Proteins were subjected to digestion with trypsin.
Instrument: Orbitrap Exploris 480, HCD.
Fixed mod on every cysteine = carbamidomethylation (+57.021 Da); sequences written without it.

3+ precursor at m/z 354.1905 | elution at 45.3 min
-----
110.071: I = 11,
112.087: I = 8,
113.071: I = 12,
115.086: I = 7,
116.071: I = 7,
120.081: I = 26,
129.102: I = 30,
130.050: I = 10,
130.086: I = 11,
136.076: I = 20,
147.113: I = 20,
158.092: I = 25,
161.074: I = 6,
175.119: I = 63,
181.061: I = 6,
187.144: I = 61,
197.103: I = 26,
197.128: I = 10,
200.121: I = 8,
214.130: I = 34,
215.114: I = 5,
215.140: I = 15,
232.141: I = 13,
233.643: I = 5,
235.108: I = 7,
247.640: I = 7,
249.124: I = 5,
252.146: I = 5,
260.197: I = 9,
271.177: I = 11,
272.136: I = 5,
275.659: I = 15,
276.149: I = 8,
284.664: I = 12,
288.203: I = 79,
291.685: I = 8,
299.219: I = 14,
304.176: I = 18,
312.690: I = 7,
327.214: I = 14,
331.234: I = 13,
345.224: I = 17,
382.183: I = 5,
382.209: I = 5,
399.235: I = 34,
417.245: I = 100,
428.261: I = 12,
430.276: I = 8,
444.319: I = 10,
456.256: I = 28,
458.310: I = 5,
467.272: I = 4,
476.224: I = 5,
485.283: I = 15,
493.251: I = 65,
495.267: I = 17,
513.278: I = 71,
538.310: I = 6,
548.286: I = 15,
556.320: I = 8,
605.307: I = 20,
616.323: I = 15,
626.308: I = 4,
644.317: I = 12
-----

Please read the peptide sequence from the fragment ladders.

The neutral mass is 1059.550 Da for the 3+ precursor at m/z 354.1905.

y ladder, starting at 19.018 for water plus a proton, read from the C-terminus:
y1 175.119: +156.101 = R
y2 288.203: +113.084 = L/I
y3 417.245: +129.042 = E
y4 548.286: +131.041 = M
y5 605.307: +57.021 = G
From the final y ion to the whole peptide (MH+): 455.25 = residues not identified by this step

b series read N-terminus first; origin at a proton (1.007):
b2 214.130: +213.123 = a mass that would fit G + R, or N + V
b3 327.214: +113.084 = L/I
b4 456.256: +129.042 = E
b5 513.278: +57.022 = G
b6 644.317: +131.039 = M
End of the b ladder to MH+ - H2O: 398.23 = residues not identified by this step

Together the steps give (213.123 Da)LEGMELR, with each open stretch written as its mass. Any L could be I.

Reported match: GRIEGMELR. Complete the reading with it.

The gap of 213.123 is GR, calculated 213.123.
Whole peptide: calculated 1059.550 Da, measured 1059.550.

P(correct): 99%
Fragment annotation: 112.087 immonium R-NH3, 158.092 y(1)-NH3, 175.119 y(1), 197.103 b(2)-NH3, 200.121 y(3)-H2O^2, 214.130 b(2), 271.177 y(2)-NH3, 288.203 y(2), 299.219 a(3), 327.214 b(3), 399.235 y(3)-H2O, 417.245 y(3), 428.261 a(4), 456.256 b(4), 485.283 a(5), 495.267 b(5)-H2O, 513.278 b(5), 548.286 y(4), 605.307 y(5), 616.323 a(6), 626.308 b(6)-H2O, 644.317 b(6)